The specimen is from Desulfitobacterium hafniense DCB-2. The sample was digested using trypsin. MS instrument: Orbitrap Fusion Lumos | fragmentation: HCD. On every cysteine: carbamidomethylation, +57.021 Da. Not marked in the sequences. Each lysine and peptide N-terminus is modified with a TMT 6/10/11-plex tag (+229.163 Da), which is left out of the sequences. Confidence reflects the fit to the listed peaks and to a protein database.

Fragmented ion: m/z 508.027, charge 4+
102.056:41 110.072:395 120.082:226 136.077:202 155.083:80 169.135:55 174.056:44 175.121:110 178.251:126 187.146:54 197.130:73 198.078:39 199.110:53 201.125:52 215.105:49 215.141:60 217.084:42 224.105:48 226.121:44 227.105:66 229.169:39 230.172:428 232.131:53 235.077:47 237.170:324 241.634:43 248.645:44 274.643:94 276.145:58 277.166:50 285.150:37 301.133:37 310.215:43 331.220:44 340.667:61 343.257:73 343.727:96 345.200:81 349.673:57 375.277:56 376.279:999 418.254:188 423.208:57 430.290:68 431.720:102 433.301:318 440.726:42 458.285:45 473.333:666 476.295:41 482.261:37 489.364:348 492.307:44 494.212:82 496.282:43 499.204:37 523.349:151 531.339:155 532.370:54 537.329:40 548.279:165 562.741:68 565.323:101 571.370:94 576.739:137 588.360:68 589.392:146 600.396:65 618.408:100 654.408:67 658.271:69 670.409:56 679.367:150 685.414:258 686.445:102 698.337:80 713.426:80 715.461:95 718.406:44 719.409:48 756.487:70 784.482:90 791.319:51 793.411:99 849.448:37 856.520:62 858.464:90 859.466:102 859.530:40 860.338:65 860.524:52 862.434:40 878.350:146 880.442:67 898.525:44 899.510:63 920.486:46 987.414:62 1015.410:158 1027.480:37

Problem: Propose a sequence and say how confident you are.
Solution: STFNNSM(ox)VTITDPK (very strong)

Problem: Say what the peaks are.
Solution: 376.279: y1+ | 473.333: y2+ | 230.172: whole tag | 237.170: y2++ | 120.082: F immonium | 418.254: b2+ | 679.367: b4+ | 565.323: b3+ | 793.411: b5+ | 784.482: y5-H2O+ | 588.360: y3+ | 880.442: b6+ | 537.329: a3+ | 862.434: b6-H2O+ | 1027.480: b7+

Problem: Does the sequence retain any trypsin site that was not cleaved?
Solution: The peptide contains none.

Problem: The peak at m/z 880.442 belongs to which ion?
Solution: The peak at m/z 880.442 is assigned to b6+, which represents the first 6 residues (STFNNS), charge 1+.

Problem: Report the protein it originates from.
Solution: Small ribosomal subunit protein uS11 (rpsK, B8G1Z2), residues 25 to 38.